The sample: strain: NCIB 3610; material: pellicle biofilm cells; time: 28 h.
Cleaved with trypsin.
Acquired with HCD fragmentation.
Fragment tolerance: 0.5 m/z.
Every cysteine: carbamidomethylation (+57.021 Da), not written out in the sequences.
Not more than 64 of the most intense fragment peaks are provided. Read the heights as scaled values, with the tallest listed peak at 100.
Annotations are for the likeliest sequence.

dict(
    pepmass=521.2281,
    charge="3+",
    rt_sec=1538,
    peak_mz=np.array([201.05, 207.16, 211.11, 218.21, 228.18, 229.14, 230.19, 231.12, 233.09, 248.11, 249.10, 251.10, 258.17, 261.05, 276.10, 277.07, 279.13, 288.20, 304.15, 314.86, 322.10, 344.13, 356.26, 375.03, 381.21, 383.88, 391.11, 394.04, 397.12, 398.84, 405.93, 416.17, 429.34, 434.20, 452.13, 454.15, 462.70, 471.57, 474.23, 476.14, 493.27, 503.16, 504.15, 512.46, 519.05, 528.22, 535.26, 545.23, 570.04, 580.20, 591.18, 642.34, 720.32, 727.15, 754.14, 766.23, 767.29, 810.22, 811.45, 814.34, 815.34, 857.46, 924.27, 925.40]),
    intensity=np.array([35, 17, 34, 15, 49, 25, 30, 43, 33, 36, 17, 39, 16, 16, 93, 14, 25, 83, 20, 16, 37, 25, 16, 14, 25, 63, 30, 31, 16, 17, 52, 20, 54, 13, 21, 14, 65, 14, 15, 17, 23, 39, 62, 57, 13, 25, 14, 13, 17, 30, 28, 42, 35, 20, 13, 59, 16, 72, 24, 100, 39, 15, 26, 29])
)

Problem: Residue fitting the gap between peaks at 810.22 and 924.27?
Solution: Gap 114.05: asparagine (N), residue mass 114.04.

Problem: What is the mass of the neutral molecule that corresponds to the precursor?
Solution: Result 1560.662 Da; calc: (m/z − 1.00728) × 3.

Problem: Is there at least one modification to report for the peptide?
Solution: Modifications to report: none.

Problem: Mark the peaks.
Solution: 276.10 (y2), 391.11 (y3), 810.22 (y7), 405.93 (y7++), 924.27 (y8), 462.70 (y8++), 279.13 (b2), 394.04 (b3), 258.17 (y2-H2O), 261.05 (b2-H2O), 416.17 (b7-H2O++), 251.10 (a2), 528.22 (y4 or y9++), 642.34 (y5 or y11++)

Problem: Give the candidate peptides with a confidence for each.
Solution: YDDLMNPANHDTR (very strong, 99%)

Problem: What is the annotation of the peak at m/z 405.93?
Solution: The identity of the m/z 405.93 peak is y7++: the last 7 residues (PANHDTR), charge 2+.

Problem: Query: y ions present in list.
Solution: y2, y3, y7 and y8.